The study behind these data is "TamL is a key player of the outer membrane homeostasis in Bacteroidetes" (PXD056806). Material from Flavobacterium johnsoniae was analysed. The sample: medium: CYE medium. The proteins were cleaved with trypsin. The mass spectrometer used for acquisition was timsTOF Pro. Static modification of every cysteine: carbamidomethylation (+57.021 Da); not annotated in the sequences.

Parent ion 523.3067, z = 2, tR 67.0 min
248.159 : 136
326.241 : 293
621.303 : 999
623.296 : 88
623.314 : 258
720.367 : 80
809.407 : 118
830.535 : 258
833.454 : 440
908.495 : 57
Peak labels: 326.241 (b3+), 720.367 (y7+), 833.454 (y8+)
Peptide call: IVIGFNVAGR (prob. 60%)
Precursor neutral mass: 1044.599 Da